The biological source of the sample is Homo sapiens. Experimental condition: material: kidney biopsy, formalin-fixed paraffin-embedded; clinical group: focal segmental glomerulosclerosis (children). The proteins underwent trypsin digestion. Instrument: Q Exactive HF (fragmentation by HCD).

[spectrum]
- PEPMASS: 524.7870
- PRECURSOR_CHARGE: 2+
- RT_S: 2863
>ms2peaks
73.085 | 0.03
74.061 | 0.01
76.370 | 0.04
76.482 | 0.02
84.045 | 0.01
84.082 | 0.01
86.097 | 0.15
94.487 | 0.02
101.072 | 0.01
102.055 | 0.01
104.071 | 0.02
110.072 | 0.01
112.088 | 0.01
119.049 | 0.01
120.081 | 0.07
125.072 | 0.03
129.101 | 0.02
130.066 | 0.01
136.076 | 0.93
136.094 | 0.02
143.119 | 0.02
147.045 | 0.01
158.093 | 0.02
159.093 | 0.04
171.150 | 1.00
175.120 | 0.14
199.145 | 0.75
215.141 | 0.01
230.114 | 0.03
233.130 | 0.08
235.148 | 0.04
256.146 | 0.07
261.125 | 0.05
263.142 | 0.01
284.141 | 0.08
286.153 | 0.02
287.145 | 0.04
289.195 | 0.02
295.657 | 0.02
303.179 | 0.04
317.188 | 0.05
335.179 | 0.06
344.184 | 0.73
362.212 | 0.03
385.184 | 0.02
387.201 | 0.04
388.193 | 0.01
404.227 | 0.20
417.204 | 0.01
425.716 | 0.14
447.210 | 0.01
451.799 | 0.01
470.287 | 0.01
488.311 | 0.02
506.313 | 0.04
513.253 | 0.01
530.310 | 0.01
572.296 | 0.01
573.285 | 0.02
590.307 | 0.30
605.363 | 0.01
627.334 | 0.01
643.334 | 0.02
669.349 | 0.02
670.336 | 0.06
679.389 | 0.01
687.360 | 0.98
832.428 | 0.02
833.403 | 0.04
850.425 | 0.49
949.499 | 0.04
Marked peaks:
175.120: y1 +R
303.179: y2 +Q
404.227: y3 +T
590.307: y4 +W
295.657: y4²⁺
687.360: y5 +P
344.184: y5²⁺
850.425: y6 +Y
425.716: y6²⁺
949.499: y7 +V
199.145: b2 +VV
362.212: b3 +Y
158.093: y1-NH3
286.153: y2-NH3
387.201: y3-NH3
572.296: y4-H2O
573.285: y4-NH3
287.145: y4-NH3²⁺
669.349: y5-H2O
670.336: y5-NH3
335.179: y5-H2O²⁺
833.403: y6-NH3
417.204: y6-NH3²⁺
627.334: b5-H2O
171.150: a2
230.114: internal TQ
233.130: internal YP-CO
256.146: internal PW-CO
261.125: internal YP
263.142: internal VY
284.141: internal PW
74.061: imm. T
84.045: imm. Q-NH3
101.072: imm. Q
112.088: imm. R-NH3
136.076: imm. Y
159.093: imm. W
Proposed peptide: VVYPWTQR (prob. 0.99)
Modifications: none; Molecular formula: C50H73N13O12; Calculated monoisotopic mass: 1047.5502 Da; Precursor error: +8.8 ppm; Matched intensity: 89%; Bonds covered: 7 of 7; Measured neutral mass: 1047.559 Da; Specificity: one end was not made by the enzyme